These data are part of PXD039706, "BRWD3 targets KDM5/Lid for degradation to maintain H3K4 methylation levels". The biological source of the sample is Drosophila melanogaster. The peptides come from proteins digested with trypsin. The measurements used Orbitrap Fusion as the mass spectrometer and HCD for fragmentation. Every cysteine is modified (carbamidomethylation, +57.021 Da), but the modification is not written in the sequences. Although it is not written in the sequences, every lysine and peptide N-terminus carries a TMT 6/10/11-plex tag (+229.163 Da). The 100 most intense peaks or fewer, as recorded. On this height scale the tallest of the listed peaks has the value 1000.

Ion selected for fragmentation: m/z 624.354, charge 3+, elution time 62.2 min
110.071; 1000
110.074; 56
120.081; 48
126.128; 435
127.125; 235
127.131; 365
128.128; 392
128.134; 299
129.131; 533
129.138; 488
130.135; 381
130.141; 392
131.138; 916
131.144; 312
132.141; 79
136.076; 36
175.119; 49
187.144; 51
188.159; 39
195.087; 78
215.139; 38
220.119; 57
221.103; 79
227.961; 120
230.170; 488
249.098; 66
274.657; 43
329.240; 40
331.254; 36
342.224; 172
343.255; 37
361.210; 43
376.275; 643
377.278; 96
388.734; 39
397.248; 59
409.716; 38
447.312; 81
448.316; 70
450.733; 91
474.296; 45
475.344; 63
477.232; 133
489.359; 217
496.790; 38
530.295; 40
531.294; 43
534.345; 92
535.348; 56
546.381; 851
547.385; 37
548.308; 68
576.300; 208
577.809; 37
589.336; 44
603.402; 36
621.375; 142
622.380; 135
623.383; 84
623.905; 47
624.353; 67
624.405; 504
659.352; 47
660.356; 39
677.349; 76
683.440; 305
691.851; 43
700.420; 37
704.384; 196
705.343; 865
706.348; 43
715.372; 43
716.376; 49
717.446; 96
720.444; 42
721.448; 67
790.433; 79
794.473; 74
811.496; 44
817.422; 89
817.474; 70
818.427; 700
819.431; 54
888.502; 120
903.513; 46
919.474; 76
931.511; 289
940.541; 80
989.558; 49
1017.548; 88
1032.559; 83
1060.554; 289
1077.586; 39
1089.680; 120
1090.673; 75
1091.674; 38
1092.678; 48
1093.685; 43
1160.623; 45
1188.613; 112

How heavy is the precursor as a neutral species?
Neutral mass = 3 × (m/z − 1.00728) = 1870.040 Da.

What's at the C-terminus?
Lysine, K.

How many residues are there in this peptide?
12 residues long.

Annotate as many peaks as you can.
Imm-H = 110.071 | reporter ion = 126.128 | reporter ion = 127.125 | reporter ion = 127.131 | reporter ion = 128.128 | reporter ion = 128.134 | reporter ion = 129.131 | reporter ion = 129.138 | reporter ion = 130.135 | reporter ion = 130.141 | reporter ion = 131.138 | reporter ion = 131.144 | reporter ion M+1 = 132.141 | int HG = 195.087 | tag ion = 230.170 | y4^2+ = 342.224 | y1 = 376.275 | y1 M+1 = 377.278 | b2 = 477.232 | y2 = 489.359 | y3 = 546.381 | y3 M+1 = 547.385 | a3 = 548.308 | b3 = 576.300 | parent^3+ = 624.353 | a4 = 677.349 | y4 = 683.440 | b10^2+ = 691.851 | b4 = 705.343 | b4 M+1 = 706.348 | a5 = 790.433 | y5-NH3 = 794.473 | y5 = 811.496 | b5 = 818.427 | b5 M+1 = 819.431 | a6 = 903.513 | b6 = 931.511 | y6 = 940.541 | a7 = 1032.559 | b7 = 1060.554 | a8 = 1160.623 | b8 = 1188.613

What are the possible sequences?
SCVELLEQHGIK
Confidence: firm, 99%
Alternative assignments: none found